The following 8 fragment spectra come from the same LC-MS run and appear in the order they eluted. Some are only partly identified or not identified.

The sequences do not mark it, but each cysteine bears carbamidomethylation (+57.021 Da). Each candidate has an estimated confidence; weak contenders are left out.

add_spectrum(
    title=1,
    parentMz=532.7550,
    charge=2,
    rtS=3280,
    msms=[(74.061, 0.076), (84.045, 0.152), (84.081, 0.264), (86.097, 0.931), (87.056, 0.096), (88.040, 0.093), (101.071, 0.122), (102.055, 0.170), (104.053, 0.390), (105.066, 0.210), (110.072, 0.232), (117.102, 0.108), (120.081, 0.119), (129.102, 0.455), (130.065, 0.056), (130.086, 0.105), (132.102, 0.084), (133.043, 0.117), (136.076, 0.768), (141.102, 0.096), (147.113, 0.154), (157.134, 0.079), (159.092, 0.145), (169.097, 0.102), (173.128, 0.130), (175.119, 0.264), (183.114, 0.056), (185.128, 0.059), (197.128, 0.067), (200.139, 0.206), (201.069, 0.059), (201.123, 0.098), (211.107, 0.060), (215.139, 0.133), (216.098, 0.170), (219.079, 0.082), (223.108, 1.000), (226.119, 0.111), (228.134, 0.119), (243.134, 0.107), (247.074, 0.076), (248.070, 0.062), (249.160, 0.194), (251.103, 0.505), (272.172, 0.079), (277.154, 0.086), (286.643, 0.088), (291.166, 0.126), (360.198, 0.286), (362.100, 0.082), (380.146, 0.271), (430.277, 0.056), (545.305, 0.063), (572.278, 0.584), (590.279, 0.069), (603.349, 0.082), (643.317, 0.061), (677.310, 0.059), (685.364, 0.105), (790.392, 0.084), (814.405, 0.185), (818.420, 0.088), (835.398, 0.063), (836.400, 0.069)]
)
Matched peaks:
ion	m/z
immonium K-NH3	84.08
immonium N	87.06
immonium D	88.04
immonium M	104.05
y1-H2O	129.10
y1-NH3	130.09
y1	147.11
a2	219.08
b2	247.07
y3	291.17
b3	362.10
y6	603.35
Match: MDDVVNVSGK picked at isotope +1
Certainty: 0.45
Other candidates: MDDVVN(+0.98)VSGK (0.10)
Measured neutral mass: 1063.495 Da (M+1 peak)

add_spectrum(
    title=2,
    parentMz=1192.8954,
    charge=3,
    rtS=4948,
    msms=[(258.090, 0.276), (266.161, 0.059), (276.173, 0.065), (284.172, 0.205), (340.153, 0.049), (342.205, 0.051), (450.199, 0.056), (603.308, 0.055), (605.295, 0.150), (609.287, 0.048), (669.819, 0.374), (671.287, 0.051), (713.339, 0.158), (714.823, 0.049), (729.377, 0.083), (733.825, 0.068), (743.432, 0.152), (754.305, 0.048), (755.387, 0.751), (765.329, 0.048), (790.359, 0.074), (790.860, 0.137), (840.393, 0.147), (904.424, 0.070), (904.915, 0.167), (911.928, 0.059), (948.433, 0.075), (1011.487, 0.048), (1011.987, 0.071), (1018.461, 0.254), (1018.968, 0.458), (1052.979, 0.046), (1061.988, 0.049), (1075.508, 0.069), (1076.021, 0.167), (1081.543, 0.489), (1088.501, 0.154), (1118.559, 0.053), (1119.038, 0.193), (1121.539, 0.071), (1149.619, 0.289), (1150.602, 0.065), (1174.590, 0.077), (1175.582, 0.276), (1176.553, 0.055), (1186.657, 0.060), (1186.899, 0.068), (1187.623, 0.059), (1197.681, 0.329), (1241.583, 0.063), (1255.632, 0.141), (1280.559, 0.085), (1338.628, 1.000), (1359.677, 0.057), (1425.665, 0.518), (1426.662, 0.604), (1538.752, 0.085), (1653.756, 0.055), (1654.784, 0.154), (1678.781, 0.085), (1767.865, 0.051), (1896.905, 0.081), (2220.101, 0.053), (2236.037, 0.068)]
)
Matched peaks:
ion	m/z
int PC	258.09
y2-H2O	266.16
int FK	276.17
y2	284.17
int EIV	342.21
b5	605.30
int PCTLH	609.29
y11++	669.82
y12++	713.34
b14++	733.83
y6	755.39
b6	765.33
b15++	790.36
b15++ 13C	790.86
b17++	904.42
b19++	1018.46
b19++ 13C	1018.97
y9	1081.54
y19++	1119.04
y10	1241.58
b12	1280.56
y11	1338.63
y12	1425.67
y12 13C	1426.66
y13	1538.75
y14	1653.76
b16	1678.78
y19-NH3	2220.10
b21	2236.04
Match: VDFKDCSGGKGEGEIVELDISPCPTQPCTLHK picked at isotope +3
Certainty: 0.99
Calculated mass: 3572.6586 Da; Measured neutral mass: 3575.664 Da (M+3 peak); Order taken from the database: V1-D5, S7-E12, P24-Q26, P27-L30, H31-K32

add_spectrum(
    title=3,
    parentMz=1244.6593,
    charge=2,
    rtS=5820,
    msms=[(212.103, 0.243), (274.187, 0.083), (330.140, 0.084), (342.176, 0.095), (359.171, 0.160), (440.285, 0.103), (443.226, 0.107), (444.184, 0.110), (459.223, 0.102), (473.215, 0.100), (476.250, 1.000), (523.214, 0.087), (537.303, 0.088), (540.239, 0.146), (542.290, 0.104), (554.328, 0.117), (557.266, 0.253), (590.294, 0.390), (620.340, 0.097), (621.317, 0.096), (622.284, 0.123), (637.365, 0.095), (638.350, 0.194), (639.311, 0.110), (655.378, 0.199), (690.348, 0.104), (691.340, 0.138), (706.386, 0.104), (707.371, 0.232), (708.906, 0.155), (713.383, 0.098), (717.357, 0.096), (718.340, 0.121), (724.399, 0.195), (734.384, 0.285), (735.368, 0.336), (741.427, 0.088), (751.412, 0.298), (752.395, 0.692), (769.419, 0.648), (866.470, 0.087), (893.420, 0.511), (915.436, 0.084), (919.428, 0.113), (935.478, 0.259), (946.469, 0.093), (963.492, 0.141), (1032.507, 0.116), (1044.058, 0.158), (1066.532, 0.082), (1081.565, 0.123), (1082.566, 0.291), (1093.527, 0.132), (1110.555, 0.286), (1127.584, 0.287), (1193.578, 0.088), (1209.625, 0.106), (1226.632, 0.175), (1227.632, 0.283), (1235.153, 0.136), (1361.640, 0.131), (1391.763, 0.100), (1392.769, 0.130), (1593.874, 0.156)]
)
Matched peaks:
ion	m/z
b6	713.38
y8	893.42
p-NH3++	1235.15
y12	1361.64
b14	1593.87
Match: LLENKDISLVHSMIPLGSCTMK picked at isotope +2
Certainty: 0.45
Measured neutral mass: 2487.304 Da (M+2 peak)

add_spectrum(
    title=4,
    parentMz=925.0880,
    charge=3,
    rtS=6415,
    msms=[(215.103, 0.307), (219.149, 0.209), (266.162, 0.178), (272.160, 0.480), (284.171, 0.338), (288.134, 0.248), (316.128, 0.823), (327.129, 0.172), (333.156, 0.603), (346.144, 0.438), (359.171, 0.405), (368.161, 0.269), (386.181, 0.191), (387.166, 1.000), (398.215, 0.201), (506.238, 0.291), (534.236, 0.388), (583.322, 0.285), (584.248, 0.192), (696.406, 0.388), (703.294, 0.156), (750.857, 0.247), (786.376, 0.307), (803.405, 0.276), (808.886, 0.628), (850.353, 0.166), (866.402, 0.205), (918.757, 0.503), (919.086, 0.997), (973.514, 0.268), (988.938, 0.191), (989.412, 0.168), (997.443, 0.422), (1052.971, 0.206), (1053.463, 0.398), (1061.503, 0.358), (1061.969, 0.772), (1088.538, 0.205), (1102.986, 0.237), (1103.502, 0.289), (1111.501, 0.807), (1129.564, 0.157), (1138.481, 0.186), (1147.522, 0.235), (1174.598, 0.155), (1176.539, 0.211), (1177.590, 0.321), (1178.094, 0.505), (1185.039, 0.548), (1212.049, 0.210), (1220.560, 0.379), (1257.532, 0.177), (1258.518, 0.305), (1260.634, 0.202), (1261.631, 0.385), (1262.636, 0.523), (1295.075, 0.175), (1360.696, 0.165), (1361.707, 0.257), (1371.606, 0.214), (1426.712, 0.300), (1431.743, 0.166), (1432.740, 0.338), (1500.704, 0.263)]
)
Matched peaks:
ion	m/z
y2-H2O	266.16
y2	284.17
b3-NH3	316.13
b3	333.16
b4-H2O	386.18
b4-NH3	387.17
y3	398.22
b5-NH3	534.24
y6-NH3	786.38
y6	803.41
y14++	808.89
y15++	866.40
p-H2O+++	918.76
p-NH3+++	919.09
y8	973.51
y17-NH3++	988.94
y17++	997.44
y18-H2O++	1052.97
y18-NH3++	1053.46
y18++	1061.97
y9	1088.54
y19-NH3++	1102.99
y19++	1111.50
b10-H2O	1138.48
y20++	1185.04
y21-NH3++	1212.05
y21++	1220.56
y12-H2O	1371.61
Match: QGFAFVEFDDARDADDAVYELNHK picked at isotope +1
Certainty: 0.98
Calculated mass: 2771.2463 Da; Organism: Nematostella vectensis; Measured neutral mass: 2772.242 Da (M+1 peak); Order taken from the database: Q1-F3, F8-D9, A11-D15, A17-V18, Y19-L21, H23-K24

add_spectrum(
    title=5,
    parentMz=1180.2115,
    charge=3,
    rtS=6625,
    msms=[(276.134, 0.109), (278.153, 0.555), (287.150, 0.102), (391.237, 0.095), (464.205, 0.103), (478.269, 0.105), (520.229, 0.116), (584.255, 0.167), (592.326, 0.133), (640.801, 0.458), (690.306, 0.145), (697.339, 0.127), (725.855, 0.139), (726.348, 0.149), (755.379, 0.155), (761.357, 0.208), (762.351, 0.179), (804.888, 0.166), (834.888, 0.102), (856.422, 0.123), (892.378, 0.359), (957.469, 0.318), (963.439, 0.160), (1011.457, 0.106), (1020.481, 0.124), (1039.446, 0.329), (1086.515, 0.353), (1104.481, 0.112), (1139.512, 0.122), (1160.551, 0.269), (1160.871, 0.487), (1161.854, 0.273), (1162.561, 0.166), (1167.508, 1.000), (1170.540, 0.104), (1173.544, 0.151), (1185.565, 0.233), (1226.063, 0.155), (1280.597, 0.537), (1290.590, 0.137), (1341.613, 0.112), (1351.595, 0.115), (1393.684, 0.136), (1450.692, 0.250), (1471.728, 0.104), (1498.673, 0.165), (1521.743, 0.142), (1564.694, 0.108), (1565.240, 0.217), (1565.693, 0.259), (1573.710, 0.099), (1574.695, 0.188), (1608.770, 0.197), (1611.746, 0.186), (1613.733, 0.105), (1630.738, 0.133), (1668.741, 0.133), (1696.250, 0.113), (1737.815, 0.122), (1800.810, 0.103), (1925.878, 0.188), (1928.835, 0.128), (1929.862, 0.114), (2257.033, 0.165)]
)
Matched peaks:
ion	m/z
y2	278.15
b2-NH3	287.15
y3	391.24
b3	464.21
y4	478.27
b8++	520.23
b9++	584.26
b5	690.31
y12++	697.34
y6	755.38
y7	856.42
b7	892.38
y8	957.47
a8	1011.46
b8	1039.45
y9	1086.52
a9	1139.51
b9	1167.51
y12	1393.68
b27-H2O++	1565.69
b27++	1574.70
Match: FRCPEAMFQRSFLGMESAGIHETTYNSIMK
Certainty: 0.40
Measured neutral mass: 3537.613 Da

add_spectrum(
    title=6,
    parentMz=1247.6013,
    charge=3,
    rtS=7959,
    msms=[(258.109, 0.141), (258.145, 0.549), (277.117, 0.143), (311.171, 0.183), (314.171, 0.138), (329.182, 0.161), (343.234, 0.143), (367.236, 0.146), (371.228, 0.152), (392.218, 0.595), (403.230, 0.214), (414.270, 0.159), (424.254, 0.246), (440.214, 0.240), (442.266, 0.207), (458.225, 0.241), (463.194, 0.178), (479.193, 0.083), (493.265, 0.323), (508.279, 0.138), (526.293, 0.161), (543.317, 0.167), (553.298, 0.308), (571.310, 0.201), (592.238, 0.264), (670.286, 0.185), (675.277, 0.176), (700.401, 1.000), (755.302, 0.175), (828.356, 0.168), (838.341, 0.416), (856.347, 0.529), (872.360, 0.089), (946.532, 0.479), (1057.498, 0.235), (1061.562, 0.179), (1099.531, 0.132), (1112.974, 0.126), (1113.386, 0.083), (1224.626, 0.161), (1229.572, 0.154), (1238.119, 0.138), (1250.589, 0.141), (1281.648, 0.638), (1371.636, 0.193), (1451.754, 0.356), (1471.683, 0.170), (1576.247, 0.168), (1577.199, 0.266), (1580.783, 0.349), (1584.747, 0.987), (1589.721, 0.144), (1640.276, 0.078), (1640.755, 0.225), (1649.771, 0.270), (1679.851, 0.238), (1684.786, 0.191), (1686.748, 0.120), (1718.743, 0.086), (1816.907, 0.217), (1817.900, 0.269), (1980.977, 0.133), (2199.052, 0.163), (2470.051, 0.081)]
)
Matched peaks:
ion	m/z
b3	258.15
int LAE	314.17
a4	343.23
b4	371.23
y3	403.23
a5	414.27
b5-H2O	424.25
b5	442.27
a6	543.32
b6-H2O	553.30
b6	571.31
y6	700.40
y8	946.53
y9	1061.56
y19++	1099.53
y10	1224.63
b23++	1229.57
y11	1281.65
y24++	1371.64
y13	1451.75
y26++	1471.68
y28-NH3++	1576.25
y14	1580.78
y28++	1584.75
y29-H2O++	1640.28
y29-NH3++	1640.76
y15	1679.85
y30++	1684.79
y16	1816.91
y16 13C	1817.90
Match: GSILAEPESLNESDVSMYHVEGIGYDFVPTVLDR picked at isotope +2
Certainty: 0.99
Calculated mass: 3737.7771 Da; Organism: Nematostella vectensis; Measured neutral mass: 3739.782 Da (M+2 peak); Order taken from the database: G1-I3, P7-E8, S9-L10, N11-V15, S16-Y18, G22-I23, F27-V28, P29-V31, L32-R34

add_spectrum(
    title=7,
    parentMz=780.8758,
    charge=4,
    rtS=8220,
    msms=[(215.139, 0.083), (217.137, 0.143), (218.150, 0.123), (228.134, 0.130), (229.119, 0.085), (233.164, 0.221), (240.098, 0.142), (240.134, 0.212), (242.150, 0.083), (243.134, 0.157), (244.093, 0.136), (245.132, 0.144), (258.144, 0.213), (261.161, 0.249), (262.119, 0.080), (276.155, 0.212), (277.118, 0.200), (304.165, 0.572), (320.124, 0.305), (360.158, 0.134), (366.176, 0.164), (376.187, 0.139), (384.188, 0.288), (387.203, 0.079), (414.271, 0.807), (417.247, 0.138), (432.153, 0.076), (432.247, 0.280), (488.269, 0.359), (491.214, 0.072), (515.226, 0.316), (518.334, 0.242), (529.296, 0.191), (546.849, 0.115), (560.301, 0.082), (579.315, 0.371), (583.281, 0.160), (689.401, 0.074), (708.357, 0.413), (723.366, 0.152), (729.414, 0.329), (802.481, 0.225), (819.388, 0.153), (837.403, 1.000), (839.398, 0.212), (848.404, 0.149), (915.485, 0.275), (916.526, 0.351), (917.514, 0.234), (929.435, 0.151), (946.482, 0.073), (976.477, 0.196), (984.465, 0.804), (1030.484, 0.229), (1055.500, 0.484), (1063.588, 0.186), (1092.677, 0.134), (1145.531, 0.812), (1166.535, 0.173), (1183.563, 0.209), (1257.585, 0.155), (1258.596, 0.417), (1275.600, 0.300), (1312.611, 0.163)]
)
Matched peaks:
ion	m/z
y2-H2O	258.14
y2	276.16
int FGV	304.17
y4	432.25
b4	518.33
y5	579.32
y10-H2O++	583.28
b6	689.40
y6	708.36
b7	802.48
y7-H2O	819.39
y7	837.40
b15-NH3++	839.40
b8	916.53
y8	984.47
y9	1055.50
b9	1063.59
y10-NH3	1166.54
y10	1183.56
y11	1312.61
Match: KLYIGNLNFNSDEGEIEQAFEEFGVEK picked at isotope +1
Certainty: 0.75
Other candidates: KLYIGNLNFN(+0.98)SDEGEIEQAFEEFGVEK (0.20)
Organism: Nematostella vectensis; Measured neutral mass: 3119.474 Da (M+1 peak)

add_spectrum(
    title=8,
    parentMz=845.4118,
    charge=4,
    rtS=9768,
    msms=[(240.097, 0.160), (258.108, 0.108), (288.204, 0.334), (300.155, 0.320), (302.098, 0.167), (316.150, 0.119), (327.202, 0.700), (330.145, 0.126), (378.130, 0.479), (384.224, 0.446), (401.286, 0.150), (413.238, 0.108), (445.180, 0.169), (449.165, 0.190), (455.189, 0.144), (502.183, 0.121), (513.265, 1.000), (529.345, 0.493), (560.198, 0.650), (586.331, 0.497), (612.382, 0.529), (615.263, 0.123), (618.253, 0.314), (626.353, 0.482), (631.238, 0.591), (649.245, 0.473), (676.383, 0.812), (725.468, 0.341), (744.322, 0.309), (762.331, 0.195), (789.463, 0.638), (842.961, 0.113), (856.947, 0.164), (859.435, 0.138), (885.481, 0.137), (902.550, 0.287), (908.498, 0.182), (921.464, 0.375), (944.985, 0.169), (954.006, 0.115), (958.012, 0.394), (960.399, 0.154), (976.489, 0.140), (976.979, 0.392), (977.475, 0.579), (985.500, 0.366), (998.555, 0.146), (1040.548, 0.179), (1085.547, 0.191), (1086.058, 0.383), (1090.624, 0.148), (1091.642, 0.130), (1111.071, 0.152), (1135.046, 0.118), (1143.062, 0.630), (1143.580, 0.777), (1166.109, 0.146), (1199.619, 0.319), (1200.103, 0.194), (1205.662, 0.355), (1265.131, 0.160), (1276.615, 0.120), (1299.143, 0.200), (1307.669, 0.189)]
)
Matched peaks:
ion	m/z
int QE-H2O	240.10
int QE	258.11
y2	288.20
int DAI	300.16
int DDA	302.10
int LDS	316.15
b3-H2O	330.15
int FDD	378.13
y3	401.29
b4-H2O	445.18
int AFDD	449.17
y4	529.35
b5-H2O	560.20
y5-CH4SO	612.38
b6-H2O	631.24
b6	649.25
y5	676.38
y6-CH4SO	725.47
b7-H2O	744.32
b7	762.33
y6	789.46
y14++	856.95
y7	902.55
y15++	921.46
b9-H2O	960.40
y16-H2O++	976.49
y16-NH3++	976.98
y16-NH3++ 13C	977.48
y16++	985.50
y18++	1085.55
y18++ 13C	1086.06
y9	1090.62
y19-CH4SO++	1111.07
y19++	1143.06
y20++	1199.62
y10	1205.66
y22-NH3++	1299.14
y22++	1307.67
Match: EAFDDAISELDSLQEESYKDSTLIM(+15.99)QLLR picked at isotope +3
Certainty: 0.99
Calculated mass: 3374.6075 Da; Organism: Nematostella vectensis; Measured neutral mass: 3377.618 Da (M+3 peak); Order taken from the database: E1-A6, S8-E9, S12-L13, E16-K19, S21-T22, L28-R29

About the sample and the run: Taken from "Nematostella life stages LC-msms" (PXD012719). Source organism: Nematostella vectensis. The study compares proteomes, especially toxin abundances, across life stages of the sea anemone Nematostella vectensis. Unfertilized eggs (4 replicates) were re-run separately from other stages to avoid carry-over of abundant adult toxins, and one adult female sample was re-run for comparability with the earlier dataset. Proteins were subjected to digestion with trypsin. Fragment spectra were generated by HCD and measured on Q Exactive.